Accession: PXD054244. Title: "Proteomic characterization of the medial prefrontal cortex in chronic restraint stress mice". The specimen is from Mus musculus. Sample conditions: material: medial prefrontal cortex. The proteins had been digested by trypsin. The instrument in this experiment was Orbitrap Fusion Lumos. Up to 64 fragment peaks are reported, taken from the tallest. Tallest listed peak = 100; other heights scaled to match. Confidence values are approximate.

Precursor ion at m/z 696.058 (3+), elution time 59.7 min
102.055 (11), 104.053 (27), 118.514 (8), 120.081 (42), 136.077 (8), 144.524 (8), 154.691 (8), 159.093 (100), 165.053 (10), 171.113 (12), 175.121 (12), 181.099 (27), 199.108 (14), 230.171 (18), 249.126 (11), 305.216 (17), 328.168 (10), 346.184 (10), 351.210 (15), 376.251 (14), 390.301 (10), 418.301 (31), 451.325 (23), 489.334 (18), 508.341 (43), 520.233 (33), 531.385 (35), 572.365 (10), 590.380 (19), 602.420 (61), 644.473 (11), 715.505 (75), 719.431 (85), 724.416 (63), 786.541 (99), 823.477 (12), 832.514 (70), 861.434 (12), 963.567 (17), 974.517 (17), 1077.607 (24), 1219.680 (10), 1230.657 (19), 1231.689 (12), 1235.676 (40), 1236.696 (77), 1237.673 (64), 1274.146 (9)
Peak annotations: immonium E 102.055; immonium M 104.053; immonium W 159.093; whole tag 305.216; b1 376.251; y1 451.325; b2 489.334; y2 508.341; b3-H2O 572.365; b3 590.380; b4 719.431; y4 724.416; y5 823.477; b5 832.514; b6 963.567; b7 1077.607
Candidate peptides:
1) [TMTpro]-ALTELMNWVSEGK[TMTpro], near certain, 99%
Mods: a TMTpro tag on the N-terminus and a TMTpro tag on K13; Molecular formula: C81[13C]14H154N18[15N]4O27S; Calculated monoisotopic mass: 2085.1426 Da; Explained intensity: 40%; Cleavages seen: 11 of 12; Protein: Prostaglandin reductase 1 (Ptgr1, Q91YR9); Position in protein: 283-295